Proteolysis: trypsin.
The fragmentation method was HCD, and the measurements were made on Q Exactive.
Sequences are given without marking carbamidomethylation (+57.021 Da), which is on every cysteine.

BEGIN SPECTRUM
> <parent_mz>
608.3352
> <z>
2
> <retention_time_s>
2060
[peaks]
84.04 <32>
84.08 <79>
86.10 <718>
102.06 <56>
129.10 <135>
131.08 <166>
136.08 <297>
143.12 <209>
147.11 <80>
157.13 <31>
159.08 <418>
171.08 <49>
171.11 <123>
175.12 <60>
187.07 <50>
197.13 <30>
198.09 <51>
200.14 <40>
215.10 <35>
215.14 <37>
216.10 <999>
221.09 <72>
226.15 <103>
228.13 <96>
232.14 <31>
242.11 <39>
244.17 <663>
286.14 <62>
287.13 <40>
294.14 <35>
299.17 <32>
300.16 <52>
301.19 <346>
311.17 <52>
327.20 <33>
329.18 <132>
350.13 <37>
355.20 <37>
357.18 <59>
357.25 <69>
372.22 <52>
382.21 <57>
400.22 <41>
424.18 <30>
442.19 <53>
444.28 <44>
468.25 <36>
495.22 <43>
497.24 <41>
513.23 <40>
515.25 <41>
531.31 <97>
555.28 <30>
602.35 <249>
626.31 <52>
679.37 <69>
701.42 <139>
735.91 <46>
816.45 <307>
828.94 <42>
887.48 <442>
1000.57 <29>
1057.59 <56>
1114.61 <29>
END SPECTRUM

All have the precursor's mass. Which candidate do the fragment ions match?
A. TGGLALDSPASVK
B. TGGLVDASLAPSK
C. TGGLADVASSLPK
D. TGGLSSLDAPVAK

Answer: C
The counts of b and y ions that match are 10 for A, 9 for B, 17 for C and 8 for D.

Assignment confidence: secure
Identified fragments: 147.11 (y_1) | 244.17 (y_2) | 357.25 (y_3) | 444.28 (y_4) | 531.31 (y_5) | 602.35 (y_6) | 701.42 (y_7) | 816.45 (y_8) | 887.48 (y_9) | 1000.57 (y_10) | 1057.59 (y_11) | 1114.61 (y_12) | 159.08 (b_2) | 216.10 (b_3) | 329.18 (b_4) | 400.22 (b_5) | 515.25 (b_6) | 129.10 (y_1-18) | 226.15 (y_2-18) | 198.09 (b_3-18) | 311.17 (b_4-18) | 382.21 (b_5-18) | 497.24 (b_6-18) | 131.08 (a_2) | 301.19 (a_4) | 372.22 (a_5) | 143.12 (int(GL-28)) | 171.11 (int(GL)) | 187.07 (int(AD)) | 215.10 (int(DV)) | 228.13 (int(GGL)) | 286.14 (int(ADV)) | 299.17 (int(GGLA)) | 300.16 (int(LAD)) | 357.18 (int(GLAD)) | 84.08 (imm(K-17)) | 86.10 (imm(L/I))